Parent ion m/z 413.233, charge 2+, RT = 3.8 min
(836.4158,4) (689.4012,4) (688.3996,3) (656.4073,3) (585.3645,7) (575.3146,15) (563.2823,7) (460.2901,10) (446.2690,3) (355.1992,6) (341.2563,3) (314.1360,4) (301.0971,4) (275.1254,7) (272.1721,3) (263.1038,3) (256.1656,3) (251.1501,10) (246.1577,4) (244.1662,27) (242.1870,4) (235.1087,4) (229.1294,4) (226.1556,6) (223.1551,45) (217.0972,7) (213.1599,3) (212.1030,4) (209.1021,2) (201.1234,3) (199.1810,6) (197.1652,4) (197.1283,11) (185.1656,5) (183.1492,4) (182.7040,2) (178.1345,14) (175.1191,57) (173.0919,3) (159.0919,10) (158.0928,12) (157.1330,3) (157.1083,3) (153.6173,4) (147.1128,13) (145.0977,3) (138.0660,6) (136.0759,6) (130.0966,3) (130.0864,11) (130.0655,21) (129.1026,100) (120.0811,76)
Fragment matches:
175.1191 y1
246.1577 y2
460.2901 y4
575.3146 y5
688.3996 y6
251.1501 b2
157.1083 y1-H2O
158.0928 y1-NH3
229.1294 y2-NH3
223.1551 a2
Assignment: HIDLTAR - 0.98
PTMs: none
Elemental formula: C35H60N12O11
Monoisotopic mass: 824.4505 Da
Explained intensity: 28%
Backbone bonds with an ion: 5 of 6
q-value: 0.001
From protein: Ribosome maturation factor RimM (rimM, A0AAP4JDM7)
Stretches of unproven order: L4-T5

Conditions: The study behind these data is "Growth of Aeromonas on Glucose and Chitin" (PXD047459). Species in the dataset: Aeromonas bestiarum and Aeromonas rivuli. Two Aeromonas strains found in drinking water distribution systems were grown in biological triplicate shake flasks on M9 minimal medium with either glucose or amorphous chitin as the sole carbon (and, for chitin, nitrogen) source. Cell pellets and culture supernatants (secretome) were harvested at the growth plateau and analysed by label-free quantitative shotgun proteomics. The aim was to find the enzymes, transporters and pathways used to degrade and use chitin. Sample details: strain: DSM 13956; material: culture supernatant (secretome); medium: M9 minimal medium with amorphous chitin 0.5 g/L. The protein sample was treated with trypsin for digestion. Acquired on Q Exactive HF with HCD.